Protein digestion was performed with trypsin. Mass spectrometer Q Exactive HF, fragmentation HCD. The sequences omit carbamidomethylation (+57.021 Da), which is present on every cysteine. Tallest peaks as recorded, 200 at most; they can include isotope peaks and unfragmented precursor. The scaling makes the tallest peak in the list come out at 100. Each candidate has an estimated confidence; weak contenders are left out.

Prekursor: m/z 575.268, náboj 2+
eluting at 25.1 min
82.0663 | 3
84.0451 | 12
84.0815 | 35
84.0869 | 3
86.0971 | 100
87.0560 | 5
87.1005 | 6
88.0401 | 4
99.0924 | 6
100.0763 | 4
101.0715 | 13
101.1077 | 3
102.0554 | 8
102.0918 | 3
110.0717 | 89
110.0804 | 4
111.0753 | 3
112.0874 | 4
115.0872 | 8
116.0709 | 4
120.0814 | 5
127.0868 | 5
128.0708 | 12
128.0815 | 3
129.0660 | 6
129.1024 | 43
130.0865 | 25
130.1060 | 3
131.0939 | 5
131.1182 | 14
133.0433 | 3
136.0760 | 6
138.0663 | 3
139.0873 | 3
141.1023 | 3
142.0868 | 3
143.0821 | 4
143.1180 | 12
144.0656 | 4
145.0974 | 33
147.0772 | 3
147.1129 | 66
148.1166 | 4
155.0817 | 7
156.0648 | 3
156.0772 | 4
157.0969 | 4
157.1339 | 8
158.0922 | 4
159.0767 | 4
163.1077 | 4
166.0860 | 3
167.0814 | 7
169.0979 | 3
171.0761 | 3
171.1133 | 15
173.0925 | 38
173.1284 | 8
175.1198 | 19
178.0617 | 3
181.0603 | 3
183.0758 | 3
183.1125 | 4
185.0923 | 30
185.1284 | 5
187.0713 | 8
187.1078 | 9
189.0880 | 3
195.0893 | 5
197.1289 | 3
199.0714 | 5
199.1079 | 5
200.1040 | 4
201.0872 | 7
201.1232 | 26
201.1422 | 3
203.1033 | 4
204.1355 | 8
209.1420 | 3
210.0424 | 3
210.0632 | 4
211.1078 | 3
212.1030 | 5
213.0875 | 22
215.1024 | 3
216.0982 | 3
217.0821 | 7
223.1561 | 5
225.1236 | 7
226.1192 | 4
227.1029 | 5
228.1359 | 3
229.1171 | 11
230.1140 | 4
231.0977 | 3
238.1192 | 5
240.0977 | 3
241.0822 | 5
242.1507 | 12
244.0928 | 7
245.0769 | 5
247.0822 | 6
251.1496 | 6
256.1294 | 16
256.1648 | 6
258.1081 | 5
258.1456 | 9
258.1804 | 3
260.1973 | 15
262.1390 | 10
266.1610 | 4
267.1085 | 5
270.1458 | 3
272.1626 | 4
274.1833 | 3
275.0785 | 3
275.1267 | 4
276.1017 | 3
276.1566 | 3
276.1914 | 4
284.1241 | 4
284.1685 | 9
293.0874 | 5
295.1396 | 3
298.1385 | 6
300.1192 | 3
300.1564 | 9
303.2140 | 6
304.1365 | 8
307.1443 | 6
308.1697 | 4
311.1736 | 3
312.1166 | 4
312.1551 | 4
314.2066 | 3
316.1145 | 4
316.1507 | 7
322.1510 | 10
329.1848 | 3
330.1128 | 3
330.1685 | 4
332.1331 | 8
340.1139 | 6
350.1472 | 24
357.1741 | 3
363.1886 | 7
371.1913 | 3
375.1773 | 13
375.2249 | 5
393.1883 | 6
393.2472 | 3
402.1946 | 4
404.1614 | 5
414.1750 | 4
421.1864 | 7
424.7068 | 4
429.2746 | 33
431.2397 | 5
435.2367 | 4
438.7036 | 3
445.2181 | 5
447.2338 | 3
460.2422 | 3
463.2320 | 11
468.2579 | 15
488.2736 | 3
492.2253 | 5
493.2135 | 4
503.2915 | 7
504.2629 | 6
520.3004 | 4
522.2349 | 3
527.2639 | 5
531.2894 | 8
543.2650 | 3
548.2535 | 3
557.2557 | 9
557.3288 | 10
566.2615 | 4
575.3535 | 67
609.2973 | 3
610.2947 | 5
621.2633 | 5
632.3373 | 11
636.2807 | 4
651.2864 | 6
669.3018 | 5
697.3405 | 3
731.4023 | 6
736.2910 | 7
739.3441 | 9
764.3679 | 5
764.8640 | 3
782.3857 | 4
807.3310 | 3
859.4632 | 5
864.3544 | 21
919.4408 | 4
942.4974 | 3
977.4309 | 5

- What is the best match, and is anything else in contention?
  TALGADEANCK
Confidence: 99%

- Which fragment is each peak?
  imm L/I 86.0971
y1 147.1129
y1-H2O 129.1024
b2 173.0925
imm K-NH3 84.0815
a2 145.0974
y1-NH3 130.0865
y8 864.3544
int. ALG 242.1507
imm E-H2O 84.0451
imm E 102.0554
y3 421.1864
int. GAD 244.0928
b2-H2O 155.0817
y6 736.2910
y2 307.1443
imm L/I isotope 87.1005
y7++ 404.1614
y4 492.2253
y9 977.4309
y5 621.2633
imm N 87.0560
int. ADE 316.1145
imm D 88.0401
y1 isotope 148.1166
precursor-H2O++ 566.2615
y7 807.3310
y1-H2O isotope 130.1060
a3 258.1804
imm K 101.1077
imm C(cam) 133.0433
int. LGAD 357.1741